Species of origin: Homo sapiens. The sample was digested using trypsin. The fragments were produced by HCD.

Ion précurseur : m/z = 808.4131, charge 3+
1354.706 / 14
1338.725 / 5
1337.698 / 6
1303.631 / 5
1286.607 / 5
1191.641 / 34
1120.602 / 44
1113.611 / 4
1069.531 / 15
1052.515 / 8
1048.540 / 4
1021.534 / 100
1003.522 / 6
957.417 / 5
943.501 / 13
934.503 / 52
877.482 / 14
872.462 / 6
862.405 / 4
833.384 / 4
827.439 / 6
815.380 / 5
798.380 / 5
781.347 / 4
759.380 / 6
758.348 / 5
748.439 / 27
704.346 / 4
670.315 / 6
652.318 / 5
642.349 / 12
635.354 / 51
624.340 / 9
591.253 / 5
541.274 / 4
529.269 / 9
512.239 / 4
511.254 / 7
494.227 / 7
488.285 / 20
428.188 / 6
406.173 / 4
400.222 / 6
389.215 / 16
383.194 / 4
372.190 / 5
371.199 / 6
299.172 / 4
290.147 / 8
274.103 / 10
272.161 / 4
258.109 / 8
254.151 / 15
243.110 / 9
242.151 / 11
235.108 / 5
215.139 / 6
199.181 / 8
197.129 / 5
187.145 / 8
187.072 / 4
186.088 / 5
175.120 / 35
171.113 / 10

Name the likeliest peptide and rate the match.
GTIQELGQNQYAVSGEIFVVDR
Est. probability: 99%
Close rivals: none

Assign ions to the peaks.
m/z 171.113: internal-LG
m/z 175.120: y1
m/z 186.088: internal-GQ
m/z 187.072: internal-GE
m/z 187.145: internal-TI-CO
m/z 197.129: internal-TI-H2O
m/z 215.139: internal-TI
m/z 235.108: internal-YA
m/z 242.151: internal-IQ
m/z 243.110: internal-QN
m/z 254.151: b3-H2O
m/z 258.109: internal-QE
m/z 272.161: b3
m/z 274.103: internal-SGE
m/z 290.147: y2
m/z 299.172: internal-LGQ
m/z 372.190: y3-NH3
m/z 383.194: b4-NH3
m/z 389.215: y3
m/z 400.222: b4
m/z 406.173: internal-NQY
m/z 428.188: internal-GQNQ
m/z 488.285: y4
m/z 511.254: b5-H2O
m/z 512.239: b5-NH3
m/z 529.269: b5
m/z 624.340: b6-H2O
m/z 635.354: y5
m/z 642.349: b6
m/z 748.439: y6
m/z 877.482: y7
m/z 934.503: y8
m/z 1003.522: y9-H2O
m/z 1021.534: y9
m/z 1069.531: b10
m/z 1120.602: y10
m/z 1191.641: y11
m/z 1286.607: b12-NH3
m/z 1303.631: b12
m/z 1354.706: y12

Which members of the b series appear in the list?
b3, b4, b5, b6, b10 and b12.